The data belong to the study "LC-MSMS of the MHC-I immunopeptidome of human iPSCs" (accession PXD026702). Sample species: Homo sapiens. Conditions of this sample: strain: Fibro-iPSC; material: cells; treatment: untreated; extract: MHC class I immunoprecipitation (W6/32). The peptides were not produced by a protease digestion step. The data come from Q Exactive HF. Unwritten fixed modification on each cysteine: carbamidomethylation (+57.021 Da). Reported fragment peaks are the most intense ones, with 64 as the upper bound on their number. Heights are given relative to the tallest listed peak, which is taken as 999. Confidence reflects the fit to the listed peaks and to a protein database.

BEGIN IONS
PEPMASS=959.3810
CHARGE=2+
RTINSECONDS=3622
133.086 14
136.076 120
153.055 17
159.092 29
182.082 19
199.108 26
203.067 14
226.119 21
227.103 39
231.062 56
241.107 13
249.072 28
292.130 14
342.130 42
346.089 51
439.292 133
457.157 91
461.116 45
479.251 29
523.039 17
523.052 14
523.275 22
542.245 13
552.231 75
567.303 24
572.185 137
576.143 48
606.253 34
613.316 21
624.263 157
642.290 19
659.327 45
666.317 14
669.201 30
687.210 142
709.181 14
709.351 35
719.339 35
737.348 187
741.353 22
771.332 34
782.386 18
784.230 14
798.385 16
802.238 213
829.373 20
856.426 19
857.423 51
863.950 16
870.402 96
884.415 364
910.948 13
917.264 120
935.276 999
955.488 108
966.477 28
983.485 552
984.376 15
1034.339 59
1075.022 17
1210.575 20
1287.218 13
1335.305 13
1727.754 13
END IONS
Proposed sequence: LEEHDIFVPEDDDDDD [good]
Calculated mass: 1916.7436 Da
Mass error: +2.0 ppm
Matched intensity: 71%
Protein: Essential MCU regulator, mitochondrial (SMDT1, Q9H4I9)
Position in protein: 92-107
Matched peaks: 935.276 is y8; 983.485 is b8; 884.415 is b7; 737.348 is b6; 624.263 is b5; 687.210 is int(PEDDDD); 572.185 is int(PEDDD); 917.264 is y8-H2O; 955.488 is a8; 457.157 is int(PEDD); 1034.339 is y9; 231.062 is y2-H2O; 346.089 is y3-H2O; 576.143 is y5-H2O; 461.116 is y4-H2O; 342.130 is int(PED); 227.103 is int(PE); 719.339 is b6-H2O; 709.351 is a6; 606.253 is b5-H2O; 249.072 is y2; 199.108 is int(PE-CO); 856.426 is a7; 709.181 is y6